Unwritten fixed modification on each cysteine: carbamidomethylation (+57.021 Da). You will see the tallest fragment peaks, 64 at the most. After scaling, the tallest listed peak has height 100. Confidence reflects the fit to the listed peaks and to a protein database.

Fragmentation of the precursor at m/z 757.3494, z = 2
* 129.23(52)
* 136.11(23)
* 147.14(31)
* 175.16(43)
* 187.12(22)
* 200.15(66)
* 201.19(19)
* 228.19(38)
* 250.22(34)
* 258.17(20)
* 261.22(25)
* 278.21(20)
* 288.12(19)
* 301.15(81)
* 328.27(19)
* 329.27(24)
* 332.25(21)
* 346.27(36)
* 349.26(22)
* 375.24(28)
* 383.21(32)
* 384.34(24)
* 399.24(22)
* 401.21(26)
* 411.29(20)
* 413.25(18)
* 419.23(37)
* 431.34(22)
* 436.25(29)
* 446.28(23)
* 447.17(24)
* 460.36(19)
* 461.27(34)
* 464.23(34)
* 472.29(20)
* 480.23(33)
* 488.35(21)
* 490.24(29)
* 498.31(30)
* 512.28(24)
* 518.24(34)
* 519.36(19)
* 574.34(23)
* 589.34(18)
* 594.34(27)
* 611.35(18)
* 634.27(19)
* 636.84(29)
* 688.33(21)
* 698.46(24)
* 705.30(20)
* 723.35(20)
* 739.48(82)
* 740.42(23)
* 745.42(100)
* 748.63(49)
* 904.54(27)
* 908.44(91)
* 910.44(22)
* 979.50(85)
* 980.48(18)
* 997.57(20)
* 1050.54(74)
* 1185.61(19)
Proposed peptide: ADNYAAYGNLDAQK
Estimated probability: 99%
Modifications: none
Elemental formula: C65H96N18O24
Intensity explained: 48%
Cleavages seen: 11 of 13
Peaks accounted for:
129.23: y1-H2O
136.11: Imm-Y
147.14: y1
187.12: b2
258.17: y2-NH3
301.15: b3
328.27: y3-H2O
329.27: y3-NH3
346.27: y3
436.25: a4
447.17: b4-NH3
461.27: y4
464.23: b4
490.24: y9^2
518.24: b5-NH3
574.34: y5
589.34: b6-NH3
688.33: y6
745.42: y7
748.63: parent-H2O^2
908.44: y8
979.50: y9
980.48: y9+i
1050.54: y10

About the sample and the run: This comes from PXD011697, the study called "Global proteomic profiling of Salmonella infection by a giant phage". The biological material was derived from Salmonella phage SPN3US. The sample: material: cells; medium: M9CA medium with glucose. The proteins underwent trypsin digestion. MS instrument: Orbitrap Fusion Lumos. Expect fragment mass errors of up to 0.5 m/z.